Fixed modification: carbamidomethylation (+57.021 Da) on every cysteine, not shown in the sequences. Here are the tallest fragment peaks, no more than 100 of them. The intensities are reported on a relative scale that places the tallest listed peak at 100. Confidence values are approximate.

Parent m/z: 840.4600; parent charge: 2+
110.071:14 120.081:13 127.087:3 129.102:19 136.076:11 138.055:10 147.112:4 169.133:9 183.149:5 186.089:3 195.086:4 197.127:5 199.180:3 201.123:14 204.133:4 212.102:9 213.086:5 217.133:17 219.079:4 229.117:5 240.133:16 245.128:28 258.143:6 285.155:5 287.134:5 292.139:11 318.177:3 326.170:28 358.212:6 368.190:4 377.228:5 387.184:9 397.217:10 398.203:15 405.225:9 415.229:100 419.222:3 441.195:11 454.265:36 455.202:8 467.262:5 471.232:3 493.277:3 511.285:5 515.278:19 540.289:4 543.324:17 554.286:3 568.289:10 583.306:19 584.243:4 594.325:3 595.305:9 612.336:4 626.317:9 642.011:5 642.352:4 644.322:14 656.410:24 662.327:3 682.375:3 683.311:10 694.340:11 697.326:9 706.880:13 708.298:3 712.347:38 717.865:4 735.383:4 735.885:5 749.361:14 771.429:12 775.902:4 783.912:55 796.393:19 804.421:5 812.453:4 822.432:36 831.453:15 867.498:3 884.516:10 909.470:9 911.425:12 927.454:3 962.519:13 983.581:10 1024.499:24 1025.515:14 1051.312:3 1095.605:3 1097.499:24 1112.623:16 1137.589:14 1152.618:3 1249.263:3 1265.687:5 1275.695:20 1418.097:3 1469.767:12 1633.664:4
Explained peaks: 110.071: immonium H | 129.102: y1-18 | 136.076: immonium Y | 147.112: y1 | 183.149: a2 | 195.086: internal GH | 201.123: internal EV-28 | 204.133: y2 | 212.102: internal PN | 229.117: internal EV | 292.139: internal PGH | 318.177: y3 | 377.228: a4 | 397.217: y4-18 | 398.203: y4-17 | 405.225: b4 | 415.229: y4 | 454.265: internal DLKP | 455.202: internal PGHY | 540.289: a5 | 543.324: y5 | 568.289: b5 | 584.243: internal PGHYE | 656.410: y6 | 683.311: internal PGHYEV | 697.326: b6 | 706.880: y12^2 | 735.383: y13^2 | 735.885: y13^2 M+1 | 771.429: y7 | 783.912: y14^2 | 796.393: b7 | 831.453: p-18^2 | 867.498: y8-17 | 884.516: y8 | 909.470: b8 | 983.581: y9 | 1024.499: b9 | 1095.605: y10-17 | 1112.623: y10 | 1137.589: b10 | 1265.687: b11 | 1275.695: y11 | 1469.767: y13
Best hit: LPGHYEVLDLKPNGK [0.99]
PTMs: none
Chemical formula: C77H122N20O22
Calculated monoisotopic mass: 1678.9043 Da
Error: +0.7 ppm
Explained intensity: 55%
Cleavages seen: 14 of 14
From protein: Asparagine synthetase [glutamine-hydrolyzing] (ASNS, P08243)
Position in protein: 181-195
Protein's organism: Homo sapiens
Observed mass: 1678.905 Da

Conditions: The sample analysed here came from Homo sapiens. Method used for fragmentation: HCD.